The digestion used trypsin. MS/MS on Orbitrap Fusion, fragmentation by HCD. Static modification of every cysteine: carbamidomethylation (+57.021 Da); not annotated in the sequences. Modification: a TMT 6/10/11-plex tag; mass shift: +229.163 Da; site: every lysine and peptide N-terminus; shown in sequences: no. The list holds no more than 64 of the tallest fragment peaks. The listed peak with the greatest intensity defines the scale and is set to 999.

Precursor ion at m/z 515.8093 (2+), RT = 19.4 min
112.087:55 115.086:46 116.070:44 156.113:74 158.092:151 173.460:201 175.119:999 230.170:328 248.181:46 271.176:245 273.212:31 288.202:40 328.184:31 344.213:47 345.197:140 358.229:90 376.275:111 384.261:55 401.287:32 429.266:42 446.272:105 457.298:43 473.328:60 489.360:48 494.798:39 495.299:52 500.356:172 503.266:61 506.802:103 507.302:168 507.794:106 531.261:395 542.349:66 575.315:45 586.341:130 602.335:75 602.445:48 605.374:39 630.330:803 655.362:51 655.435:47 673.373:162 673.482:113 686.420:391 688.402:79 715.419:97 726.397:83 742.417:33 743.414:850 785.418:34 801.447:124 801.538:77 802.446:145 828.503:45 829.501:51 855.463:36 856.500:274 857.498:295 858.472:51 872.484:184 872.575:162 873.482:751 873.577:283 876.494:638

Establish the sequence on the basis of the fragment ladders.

Precursor at m/z 515.8093 and 2+, hence neutral mass 1029.604 Da.

y-ion series, C-terminus onward, starting at 19.018 (water plus a proton):
y1 175.119: +156.101 = R
y2 288.202: +113.083 = L/I
y3 401.287: +113.085 = L/I
y4 500.356: +99.069 = V
y(n) 686.420: +186.064 = a gap that may be W, or A + D, or E + G (this step gives no order)
Final y -> MH+: 344.19 = D with the terminal +229.16

We read the b series from the N-terminus, starting from a proton (1.007):
b1 345.197: +344.190 = D with the terminal +229.16
b(n) 531.261: +186.064 = a gap that may be W, or A + D, or E + G (this step gives no order)
b(n) 630.330: +99.069 = V
b(n) 743.414: +113.084 = L/I
b(n) 856.500: +113.086 = L/I
Beyond the last b ion, up to the whole peptide (MH+, less water): 156.10 = R

Sequence with mass gaps: D(186.064 Da)VLLR. L = Leu or Ile.

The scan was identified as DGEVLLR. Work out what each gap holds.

The gap of 186.064 is GE, calculated 186.064.
Its calculated mass is 1029.602 Da, and the precursor gives 1029.604.

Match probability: 98%
Peak annotations: 112.087 = Imm-R-NH3, 158.092 = y(1)-NH3, 175.119 = y(1), 230.170 = tag ion, 271.176 = y(2)-NH3, 288.202 = y(2), 345.197 = b(1), 384.261 = y(3)-NH3, 401.287 = y(3), 500.356 = y(4), 503.266 = a(3), 506.802 = parent-H2O++, 531.261 = b(3), 602.335 = a(4), 630.330 = b(4), 686.420 = y(6), 715.419 = a(5), 743.414 = b(5), 828.503 = a(6), 856.500 = b(6), 857.498 = b(6) M+1